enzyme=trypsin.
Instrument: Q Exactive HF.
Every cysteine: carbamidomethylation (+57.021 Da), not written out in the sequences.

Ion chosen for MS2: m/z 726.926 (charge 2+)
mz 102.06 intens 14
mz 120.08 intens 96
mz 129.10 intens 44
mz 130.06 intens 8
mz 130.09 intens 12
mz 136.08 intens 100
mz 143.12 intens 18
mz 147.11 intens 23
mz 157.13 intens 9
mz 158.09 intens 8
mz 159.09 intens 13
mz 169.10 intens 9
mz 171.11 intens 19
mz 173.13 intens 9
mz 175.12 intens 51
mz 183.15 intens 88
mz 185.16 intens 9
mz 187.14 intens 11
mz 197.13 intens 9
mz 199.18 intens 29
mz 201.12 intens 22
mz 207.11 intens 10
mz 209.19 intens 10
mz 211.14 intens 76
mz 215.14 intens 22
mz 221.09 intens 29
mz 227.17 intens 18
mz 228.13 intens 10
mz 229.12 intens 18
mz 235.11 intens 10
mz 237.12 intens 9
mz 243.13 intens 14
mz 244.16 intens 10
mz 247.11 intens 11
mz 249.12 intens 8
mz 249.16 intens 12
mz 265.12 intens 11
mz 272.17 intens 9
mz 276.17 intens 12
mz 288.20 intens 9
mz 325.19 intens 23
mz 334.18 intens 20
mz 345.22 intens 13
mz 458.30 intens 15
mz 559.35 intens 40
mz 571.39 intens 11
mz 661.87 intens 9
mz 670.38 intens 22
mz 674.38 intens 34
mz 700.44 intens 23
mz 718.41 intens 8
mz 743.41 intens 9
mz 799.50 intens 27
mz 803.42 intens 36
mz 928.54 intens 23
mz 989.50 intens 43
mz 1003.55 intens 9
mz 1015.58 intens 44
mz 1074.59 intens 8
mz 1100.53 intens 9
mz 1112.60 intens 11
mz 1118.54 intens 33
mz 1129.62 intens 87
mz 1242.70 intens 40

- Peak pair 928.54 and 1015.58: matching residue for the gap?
  Subtraction gives 87.04, which matches the residue mass of serine (S) (87.03).

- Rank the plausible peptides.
  LPLNSEVEILGIR - 0.99

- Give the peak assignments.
  175.12 -> y(1), 288.20 -> y(2), 345.22 -> y(3), 458.30 -> y(4), 571.39 -> y(5), 700.44 -> y(6), 799.50 -> y(7), 928.54 -> y(8), 1015.58 -> y(9), 1129.62 -> y(10), 1242.70 -> y(11), 670.38 -> y(12)^2, 211.14 -> b(2), 158.09 -> y(1)-17, 1112.60 -> y(10)-17, 661.87 -> y(12)-17^2, 183.15 -> a(2), 718.41 -> p-17^2, 325.19 -> internal-PLN, 102.06 -> immonium E

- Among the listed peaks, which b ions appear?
  b2.

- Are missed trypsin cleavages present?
  It has none.